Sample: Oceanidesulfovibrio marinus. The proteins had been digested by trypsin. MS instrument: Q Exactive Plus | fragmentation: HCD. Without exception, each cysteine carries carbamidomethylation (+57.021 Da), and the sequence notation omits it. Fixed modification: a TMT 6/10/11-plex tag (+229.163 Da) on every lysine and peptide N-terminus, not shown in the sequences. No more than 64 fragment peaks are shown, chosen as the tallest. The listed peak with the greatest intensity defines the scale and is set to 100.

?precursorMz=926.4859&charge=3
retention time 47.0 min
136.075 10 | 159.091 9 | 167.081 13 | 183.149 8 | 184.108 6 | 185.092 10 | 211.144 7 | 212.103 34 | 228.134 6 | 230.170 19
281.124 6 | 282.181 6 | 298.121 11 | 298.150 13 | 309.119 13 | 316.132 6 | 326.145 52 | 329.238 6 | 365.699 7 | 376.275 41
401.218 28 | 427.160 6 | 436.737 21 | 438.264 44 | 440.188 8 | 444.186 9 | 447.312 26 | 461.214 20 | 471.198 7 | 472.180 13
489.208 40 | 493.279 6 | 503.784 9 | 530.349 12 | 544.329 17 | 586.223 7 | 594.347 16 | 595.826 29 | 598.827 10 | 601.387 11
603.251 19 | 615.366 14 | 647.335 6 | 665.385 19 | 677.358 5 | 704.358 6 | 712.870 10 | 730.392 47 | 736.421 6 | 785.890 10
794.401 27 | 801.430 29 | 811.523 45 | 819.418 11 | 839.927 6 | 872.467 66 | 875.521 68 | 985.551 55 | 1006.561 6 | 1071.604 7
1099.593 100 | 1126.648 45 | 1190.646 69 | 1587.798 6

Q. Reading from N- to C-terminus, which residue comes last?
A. Lysine (K)

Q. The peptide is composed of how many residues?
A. It has 23 residues.

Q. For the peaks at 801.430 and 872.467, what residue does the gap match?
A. Between the peaks lies a gap of 71.037, matching alanine (A), for which the residue mass is 71.037.

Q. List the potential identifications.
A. GSGIADAALNPNNYPSMPLAM[Oxidation]AK
Chance of being right: 99%
Other contenders: none close

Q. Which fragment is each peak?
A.
mz,ion
1099.593,b10
1190.646,y9
875.521,y6
872.467,b8
985.551,b9
326.145,NPN internal
730.392,b6
811.523,y6-CH4SO
1126.648,y9-CH4SO
438.264,y6²⁺
376.275,y1
489.208,PNNY internal
212.103,NP internal
595.826,y9²⁺
801.430,b7
447.312,y2
230.170,intact tag
665.385,y4
544.329,b4
594.347,y3
615.366,b5
167.081,PS-H2O internal
530.349,y3-CH4SO
298.121,PSM-H2O internal
601.387,y4-CH4SO
136.075,Imm-Y
185.092,PS internal
503.784,y7²⁺
183.149,PL-CO internal
440.188,NPNN internal
1071.604,a10
211.144,PL internal
316.132,PSM internal
228.134,LN internal
1587.798,b14
184.108,NP-CO internal
839.927,y13²⁺
282.181,PLA internal
1006.561,y7
677.358,y10²⁺

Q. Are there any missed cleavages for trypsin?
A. None were missed.

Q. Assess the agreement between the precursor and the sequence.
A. Expected m/z 926.4837; deviation +2.3 ppm.

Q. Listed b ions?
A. b4, b5, b6, b7, b8, b9, b10 and b14.